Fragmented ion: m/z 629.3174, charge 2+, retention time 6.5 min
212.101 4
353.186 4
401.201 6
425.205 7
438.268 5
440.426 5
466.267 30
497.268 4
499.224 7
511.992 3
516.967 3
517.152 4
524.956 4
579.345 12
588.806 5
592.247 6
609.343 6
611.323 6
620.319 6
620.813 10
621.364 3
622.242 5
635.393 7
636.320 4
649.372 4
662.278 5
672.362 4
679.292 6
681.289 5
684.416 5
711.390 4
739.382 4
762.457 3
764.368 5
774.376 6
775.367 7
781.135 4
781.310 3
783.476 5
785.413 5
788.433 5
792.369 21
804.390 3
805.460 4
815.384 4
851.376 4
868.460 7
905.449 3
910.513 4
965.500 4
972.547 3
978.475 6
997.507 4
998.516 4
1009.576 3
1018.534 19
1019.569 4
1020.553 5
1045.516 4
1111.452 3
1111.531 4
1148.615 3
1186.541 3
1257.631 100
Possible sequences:
- QE(-h2o)LILSNSEDK (90%)
PTMs: dehydration on E2
Molecular formula: C53H88N14O21
Bond coverage: 6 of 10
From protein: Coatomer subunit alpha (Copa, Q8CIE6)
Precursor neutral mass: 1256.620 Da
Residues the ladder does not order: Q1-E2, N7-D10
Assignments:
592.247 → y5
679.292 → y6
792.369 → y7
905.449 → y8
1018.534 → y9
353.186 → b3
466.267 → b4
579.345 → b5
1111.531 → b10
774.376 → y7-H2O
978.475 → b9-H2O
212.101 → a2
438.268 → a4
620.319 → parent-H2O++
620.813 → parent-NH3++
1257.631 → parent

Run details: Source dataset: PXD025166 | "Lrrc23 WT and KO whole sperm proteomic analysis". Taxonomy: Mus musculus. The study asks how loss of LRRC23, a protein needed to stabilise the sperm axoneme, changes the sperm proteome. Whole sperm from Lrrc23 wild-type and knockout mice were compared by label-free proteomics, one run per genotype. Sample details: material: sperm; genotype: Lrrc23 knockout; extract: urea lysate, trypsin digest. Enzymatic digestion was performed using trypsin. Measurements were performed with timsTOF Pro as the instrument.